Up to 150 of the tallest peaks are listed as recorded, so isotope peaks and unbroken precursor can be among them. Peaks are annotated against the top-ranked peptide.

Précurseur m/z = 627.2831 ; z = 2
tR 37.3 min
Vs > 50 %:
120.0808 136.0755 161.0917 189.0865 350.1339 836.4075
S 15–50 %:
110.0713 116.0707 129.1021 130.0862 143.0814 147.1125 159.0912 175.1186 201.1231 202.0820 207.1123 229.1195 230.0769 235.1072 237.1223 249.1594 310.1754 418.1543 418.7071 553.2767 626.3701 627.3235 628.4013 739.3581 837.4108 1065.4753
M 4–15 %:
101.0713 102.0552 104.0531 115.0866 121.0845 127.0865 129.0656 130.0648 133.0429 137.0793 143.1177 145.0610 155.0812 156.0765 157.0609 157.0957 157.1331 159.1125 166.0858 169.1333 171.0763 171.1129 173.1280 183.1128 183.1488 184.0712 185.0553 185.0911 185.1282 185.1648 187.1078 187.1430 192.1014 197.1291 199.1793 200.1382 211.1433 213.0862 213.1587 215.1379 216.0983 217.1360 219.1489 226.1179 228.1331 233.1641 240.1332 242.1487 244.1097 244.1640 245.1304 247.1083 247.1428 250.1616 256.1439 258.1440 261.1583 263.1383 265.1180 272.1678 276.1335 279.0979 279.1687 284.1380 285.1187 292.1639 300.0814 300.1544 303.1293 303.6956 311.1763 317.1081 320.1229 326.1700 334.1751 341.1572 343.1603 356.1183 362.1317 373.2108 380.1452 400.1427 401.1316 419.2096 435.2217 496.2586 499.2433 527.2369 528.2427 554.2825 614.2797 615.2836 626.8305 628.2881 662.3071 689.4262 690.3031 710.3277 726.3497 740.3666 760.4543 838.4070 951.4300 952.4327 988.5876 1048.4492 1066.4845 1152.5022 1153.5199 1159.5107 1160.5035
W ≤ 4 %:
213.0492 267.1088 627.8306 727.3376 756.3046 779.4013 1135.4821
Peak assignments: y1-H2O = 129.1021, y1-NH3 = 130.0862, immonium Y = 136.0755, immonium Y iso1 = 137.0793, y1 = 147.1125, immonium W = 159.0912, a2 = 161.0917, b2-H2O = 171.0763, b2 = 189.0865, b3-H2O = 285.1187, y2-H2O = 292.1639, b3 = 303.1293, y2 = 310.1754, y2 iso1 = 311.1763, internal SND = 317.1081, internal PWG = 341.1572, b4-H2O = 400.1427, b4-NH3 = 401.1316, b4 = 418.1543, y6++ = 418.7071, y6++ iso1 = 419.2096, y3 = 496.2586, internal PWGW = 527.2369, internal PWGW iso1 = 528.2427, y4 = 553.2767, y4 iso1 = 554.2825, internal PWGWY = 690.3031, y5 = 739.3581, y5 iso1 = 740.3666, y6 = 836.4075, y6 iso1 = 837.4108, y6 iso2 = 838.4070, y7 = 951.4300, y7 iso1 = 952.4327, y8-NH3 = 1048.4492, y8 = 1065.4753, y8 iso1 = 1066.4845, y9-NH3 = 1135.4821, y9 = 1152.5022
Likeliest peptide: TSNDPWGWYK (confidence 99%)
Mods: none
Theoretical neutral mass: 1252.5513 Da
Mass error: +0.3 ppm
Share of listed intensity explained: 43%
Cleavages seen: 9 of 9
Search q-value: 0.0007
Protein: Aminoaldehyde dehydrogenase ALDH10A8, chloroplastic (ALDH10A8, Q9S795)
Position in protein: 489-498
Species: Arabidopsis thaliana
Termini: one end was not made by the enzyme
Stretches of unproven order: none

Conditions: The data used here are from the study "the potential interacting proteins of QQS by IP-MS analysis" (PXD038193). The sample material stems from Arabidopsis thaliana. Proteins were cut into peptides with trypsin. The peptide ions were fragmented by HCD; the mass spectrometer was LTQ.